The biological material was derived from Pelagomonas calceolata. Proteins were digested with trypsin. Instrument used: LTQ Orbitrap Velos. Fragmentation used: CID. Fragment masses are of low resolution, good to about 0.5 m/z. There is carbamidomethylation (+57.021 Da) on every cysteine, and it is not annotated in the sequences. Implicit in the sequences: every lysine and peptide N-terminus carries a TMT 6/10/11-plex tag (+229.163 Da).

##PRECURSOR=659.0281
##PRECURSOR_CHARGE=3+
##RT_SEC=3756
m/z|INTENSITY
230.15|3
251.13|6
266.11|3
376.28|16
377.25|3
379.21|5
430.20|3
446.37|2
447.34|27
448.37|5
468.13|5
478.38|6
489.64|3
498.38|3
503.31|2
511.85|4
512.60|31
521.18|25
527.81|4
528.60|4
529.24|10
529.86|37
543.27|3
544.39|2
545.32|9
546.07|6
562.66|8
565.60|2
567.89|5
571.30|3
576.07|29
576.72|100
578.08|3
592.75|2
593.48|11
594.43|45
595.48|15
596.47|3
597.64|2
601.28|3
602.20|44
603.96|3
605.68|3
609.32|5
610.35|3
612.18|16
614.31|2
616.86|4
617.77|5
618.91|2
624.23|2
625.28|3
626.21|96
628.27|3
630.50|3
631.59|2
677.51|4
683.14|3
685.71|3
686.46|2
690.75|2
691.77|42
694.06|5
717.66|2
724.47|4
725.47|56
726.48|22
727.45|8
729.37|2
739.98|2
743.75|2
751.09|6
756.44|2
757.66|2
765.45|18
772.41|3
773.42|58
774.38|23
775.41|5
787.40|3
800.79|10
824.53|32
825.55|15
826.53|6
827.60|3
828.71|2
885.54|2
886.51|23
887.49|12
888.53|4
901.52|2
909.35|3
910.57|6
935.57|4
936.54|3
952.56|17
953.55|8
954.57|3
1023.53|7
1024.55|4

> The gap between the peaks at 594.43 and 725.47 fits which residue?
Gap of 131.04 observed, consistent with residue mass 131.04 for methionine (M).

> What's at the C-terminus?
Lysine (K).

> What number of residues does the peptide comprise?
Number of residues: 13.

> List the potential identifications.
#1 AELDDIHQVMFAK | almost certain, 99%

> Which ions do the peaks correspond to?
y1 at 376.28, y2 at 447.34, y3 at 594.43, y4 at 725.47, y5 at 824.53, y6 at 952.56, y7(2+) at 545.32, y8(2+) at 602.20, b2 at 430.20, b3 at 543.27, b6 at 886.51, b7 at 1023.53, b7(2+) at 512.60, b8(2+) at 576.72, b9(2+) at 626.21, b10(2+) at 691.77, b12(2+) at 800.79, b5 or y11(2+) at 773.42, y1 M+1 at 377.25, y2 M+1 at 448.37, y3 M+1 at 595.48, y4 M+1 at 726.48, y5 M+1 at 825.55, b6 M+1 at 887.49, y6 M+1 at 953.55, b7 M+1 at 1024.55

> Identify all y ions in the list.
y1, y2, y3, y4, y5, y6, y7 and y8.